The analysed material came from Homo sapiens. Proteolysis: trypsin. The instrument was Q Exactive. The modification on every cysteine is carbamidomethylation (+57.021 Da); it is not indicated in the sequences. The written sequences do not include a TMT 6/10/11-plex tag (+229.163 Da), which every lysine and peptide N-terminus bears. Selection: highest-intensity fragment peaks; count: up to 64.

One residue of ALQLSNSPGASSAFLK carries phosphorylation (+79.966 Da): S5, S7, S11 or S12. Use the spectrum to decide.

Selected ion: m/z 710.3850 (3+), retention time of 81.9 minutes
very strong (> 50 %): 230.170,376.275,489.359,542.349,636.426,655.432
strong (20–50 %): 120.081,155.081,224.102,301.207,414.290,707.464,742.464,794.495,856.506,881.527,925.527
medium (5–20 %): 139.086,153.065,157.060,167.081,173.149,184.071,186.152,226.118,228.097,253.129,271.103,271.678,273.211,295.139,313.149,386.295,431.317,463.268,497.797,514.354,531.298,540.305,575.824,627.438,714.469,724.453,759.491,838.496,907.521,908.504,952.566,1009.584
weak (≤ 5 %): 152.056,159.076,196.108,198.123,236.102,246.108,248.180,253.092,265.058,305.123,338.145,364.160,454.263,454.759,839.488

When tested against b5 at 742.464 and b6 at 856.506, the placement at S7 holds and the placement at S5 does not. The ion evidence from y6 at 881.527, y7 at 952.566 and y8 at 1009.584 matches a modified S7 and not a modification on S11. There is a fit between y5 at 794.495, y6 at 881.527 and y7 at 952.566 and S7, and none between y5 at 794.495, y6 at 881.527 and y7 at 952.566 and S12. The peptide is ALQLSNS[Phospho]PGASSAFLK, with the modification on S7.

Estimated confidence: firm
Ions assigned: 120.081: F immonium; 155.081: internal-PG; 159.076: internal-AS; 226.118: internal-PGA; 228.097: internal-ASS-H2O; 230.170: whole tag; 246.108: internal-ASS; 265.058: internal-S[Phospho]P; 273.211: a1; 301.207: b1; 313.149: internal-PGAS; 376.275: y1; 386.295: a2; 414.290: b2; 489.359: y2; 514.354: a3; 542.349: b3; 627.438: a4; 636.426: y3; 655.432: b4; 707.464: y4; 714.469: a5; 724.453: b5-H2O; 742.464: b5; 794.495: y5; 838.496: b6-H2O; 839.488: b6-NH3; 856.506: b6; 881.527: y6; 925.527: b7-H3PO4; 952.566: y7; 1009.584: y8